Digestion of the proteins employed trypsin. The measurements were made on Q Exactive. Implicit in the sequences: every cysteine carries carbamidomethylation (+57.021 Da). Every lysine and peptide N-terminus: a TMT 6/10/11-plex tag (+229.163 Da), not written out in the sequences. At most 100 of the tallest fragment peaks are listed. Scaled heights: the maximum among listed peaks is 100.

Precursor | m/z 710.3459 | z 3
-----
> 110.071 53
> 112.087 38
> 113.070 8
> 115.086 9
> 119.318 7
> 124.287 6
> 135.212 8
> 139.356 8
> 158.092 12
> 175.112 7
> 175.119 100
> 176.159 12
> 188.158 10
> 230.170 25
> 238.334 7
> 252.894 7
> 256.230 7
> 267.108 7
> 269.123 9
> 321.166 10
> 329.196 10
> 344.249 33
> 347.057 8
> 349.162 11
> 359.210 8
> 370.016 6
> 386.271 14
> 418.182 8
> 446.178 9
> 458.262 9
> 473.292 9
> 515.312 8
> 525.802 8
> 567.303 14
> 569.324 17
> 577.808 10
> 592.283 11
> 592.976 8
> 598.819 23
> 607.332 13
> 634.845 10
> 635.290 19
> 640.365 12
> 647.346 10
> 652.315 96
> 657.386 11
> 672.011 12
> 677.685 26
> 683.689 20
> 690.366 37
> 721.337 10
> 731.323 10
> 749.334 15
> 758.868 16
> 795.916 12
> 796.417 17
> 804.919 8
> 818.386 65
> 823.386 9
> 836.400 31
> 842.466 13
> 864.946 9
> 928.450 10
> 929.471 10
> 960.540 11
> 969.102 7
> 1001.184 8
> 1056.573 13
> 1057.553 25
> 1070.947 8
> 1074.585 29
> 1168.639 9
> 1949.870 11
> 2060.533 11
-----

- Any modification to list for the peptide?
  Yes, specifically phosphorylation on S11.

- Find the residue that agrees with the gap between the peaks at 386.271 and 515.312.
  gap=129.041; residue=glutamate (E); residue mass=129.043

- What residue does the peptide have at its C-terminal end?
  The residue is arginine (R).

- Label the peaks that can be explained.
  y1+ +R = 175.12; y6+ = 652.32; b1+ +R = 386.27; b2+ +E = 515.31; b4+ +AA = 657.39; b4++ = 329.20; b6+ +AN = 842.47; b8+ +TN = 1057.55; b9++ +R = 607.33; y1-NH3+ = 158.09; y6-NH3+ = 635.29; y7-H3PO4+ = 721.34; y8-H3PO4+ = 818.39; y15-H3PO4++ = 758.87; y16-H3PO4++ = 823.39; b3-NH3+ = 569.32; b4-NH3+ = 640.37; b9-NH3++ = 598.82; b10-NH3++ = 647.35; b11-H3PO4++ = 690.37; b14-H3PO4++ = 795.92; precursor-H3PO4+++ = 677.69; internal HE = 267.11; internal PGGH = 349.16; imm. H = 110.07; imm. R-NH3 = 112.09; tag ion = 230.17; b14-H3PO4++ 13C = 796.42

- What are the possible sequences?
  REAAANTNRPS[Phospho]PGGHER
Probability: 99%